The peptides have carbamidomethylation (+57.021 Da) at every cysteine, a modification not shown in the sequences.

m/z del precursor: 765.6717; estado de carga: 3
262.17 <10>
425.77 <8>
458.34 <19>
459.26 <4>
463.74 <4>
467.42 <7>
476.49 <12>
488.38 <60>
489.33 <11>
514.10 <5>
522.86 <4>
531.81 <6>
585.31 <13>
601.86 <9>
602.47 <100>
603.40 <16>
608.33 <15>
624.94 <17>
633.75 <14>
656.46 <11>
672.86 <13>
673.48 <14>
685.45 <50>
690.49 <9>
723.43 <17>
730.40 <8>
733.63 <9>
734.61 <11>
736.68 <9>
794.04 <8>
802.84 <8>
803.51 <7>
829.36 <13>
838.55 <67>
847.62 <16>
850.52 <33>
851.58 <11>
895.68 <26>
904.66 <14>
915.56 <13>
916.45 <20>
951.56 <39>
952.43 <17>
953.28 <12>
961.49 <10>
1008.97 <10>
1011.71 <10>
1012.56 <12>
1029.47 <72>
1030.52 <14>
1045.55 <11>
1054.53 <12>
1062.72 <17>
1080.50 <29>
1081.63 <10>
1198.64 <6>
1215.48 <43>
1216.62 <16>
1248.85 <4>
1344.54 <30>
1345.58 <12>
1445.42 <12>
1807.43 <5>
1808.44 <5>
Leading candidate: GLGEMNADQLWETTM(ox)NPESR [99%]
PTMs: oxidation on M15; Calculated mass: 2293.9943 Da; Precursor error: -0.5 ppm; Backbone bonds with an ion: 7 of 19; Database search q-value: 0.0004; Species: Bacillus subtilis; Observed mass: 2293.993 Da
Explained peaks: [(602.47, "y5 or b6"), (1029.47, "b10"), (838.55, "b15-H2O++ or y14-H2O++"), (488.38, "y4 or b5"), (1215.48, "b11"), (951.56, "y8"), (850.52, "y7"), (1344.54, "b12"), (1080.50, "y9"), (895.68, "b16-H2O++ or y15-H2O++"), (916.45, "b9"), (723.43, "b13++"), (952.43, "y8 13C"), (624.94, "y10-H2O++"), (1062.72, "y9-H2O or y18++"), (1216.62, "b11 13C"), (847.62, "y14++ or b15++"), (608.33, "b11++"), (673.48, "b7"), (904.66, "y15++ or b16++"), (633.75, "y10++"), (1030.52, "b10 13C"), (672.86, "b12++"), (585.31, "b6-NH3 or y5-NH3"), (1345.58, "b12 13C"), (476.49, "y8++"), (656.46, "b7-NH3"), (851.58, "y7 13C"), (262.17, "y2"), (1081.63, "y9 13C"), (690.49, "y11++"), (425.77, "y7++"), (802.84, "y13-H2O++"), (1198.64, "b11-NH3"), (1248.85, "y10-H2O")]

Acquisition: The sample comes from Bacillus subtilis subsp. subtilis str. 168. Recorded for this sample: strain: 168; material: cells; medium: LB; extract: anti-FLAG affinity pull-down, in-gel tryptic digest. Protease: trypsin. Mass spectrometer: Q Exactive Plus. Fragments were measured at unit resolution, so match them within 0.5 m/z.